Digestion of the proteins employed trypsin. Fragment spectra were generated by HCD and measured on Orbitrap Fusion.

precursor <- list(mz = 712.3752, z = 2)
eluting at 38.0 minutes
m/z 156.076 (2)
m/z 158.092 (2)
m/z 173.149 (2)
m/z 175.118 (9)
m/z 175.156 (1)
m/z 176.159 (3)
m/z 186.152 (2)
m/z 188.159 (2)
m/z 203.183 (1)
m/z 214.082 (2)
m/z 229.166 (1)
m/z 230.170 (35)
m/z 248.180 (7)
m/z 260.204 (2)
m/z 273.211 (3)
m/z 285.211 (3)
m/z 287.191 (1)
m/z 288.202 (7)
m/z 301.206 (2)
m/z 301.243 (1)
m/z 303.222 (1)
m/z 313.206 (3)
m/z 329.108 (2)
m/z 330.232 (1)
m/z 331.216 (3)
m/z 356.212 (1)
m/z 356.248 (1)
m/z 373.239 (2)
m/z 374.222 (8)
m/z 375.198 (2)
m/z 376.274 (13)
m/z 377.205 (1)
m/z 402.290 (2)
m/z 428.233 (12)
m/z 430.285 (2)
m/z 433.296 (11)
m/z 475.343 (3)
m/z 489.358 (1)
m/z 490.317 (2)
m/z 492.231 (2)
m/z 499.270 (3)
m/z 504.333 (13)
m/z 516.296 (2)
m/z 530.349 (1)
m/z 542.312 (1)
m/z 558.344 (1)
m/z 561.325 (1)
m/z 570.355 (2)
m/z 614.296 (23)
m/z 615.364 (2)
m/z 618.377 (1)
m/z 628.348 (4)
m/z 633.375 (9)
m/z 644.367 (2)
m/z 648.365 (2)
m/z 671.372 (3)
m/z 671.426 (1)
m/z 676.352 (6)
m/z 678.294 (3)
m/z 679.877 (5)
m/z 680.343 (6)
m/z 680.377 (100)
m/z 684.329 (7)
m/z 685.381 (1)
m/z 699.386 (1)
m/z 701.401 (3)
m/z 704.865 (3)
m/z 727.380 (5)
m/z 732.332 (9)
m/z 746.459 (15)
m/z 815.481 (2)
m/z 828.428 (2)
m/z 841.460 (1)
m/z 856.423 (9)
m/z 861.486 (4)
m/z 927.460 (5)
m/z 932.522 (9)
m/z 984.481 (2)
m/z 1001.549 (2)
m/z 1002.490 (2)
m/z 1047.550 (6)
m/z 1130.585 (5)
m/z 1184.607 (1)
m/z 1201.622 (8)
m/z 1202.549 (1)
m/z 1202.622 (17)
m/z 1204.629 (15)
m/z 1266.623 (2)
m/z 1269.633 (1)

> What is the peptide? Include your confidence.
(tmt)-M(ox)DADIEAGK(tmt) - near certain

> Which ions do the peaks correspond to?
intact tag 230.17
y(1) 376.27
b(1) 377.21
b(2)-CH4SO 428.23
y(2) 433.30
b(2) 492.23
b(3)-CH4SO 499.27
y(3) 504.33
b(4)-CH4SO 614.30
y(4)-H2O 615.36
y(4) 633.38
b(4) 678.29
prec-CH4SO^2 680.38
b(5)-CH4SO 727.38
y(5) 746.46
b(6)-CH4SO 856.42
y(6) 861.49
b(7)-CH4SO 927.46
y(7) 932.52
b(8)-CH4SO 984.48
y(8) 1047.55

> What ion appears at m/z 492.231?
Assignment for m/z 492.231: b(2), i.e. the first 2 residues (MD), charge 1+.

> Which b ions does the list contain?
b1, b2 and b4.

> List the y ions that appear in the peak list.
y1, y2, y3, y4, y5, y6, y7 and y8.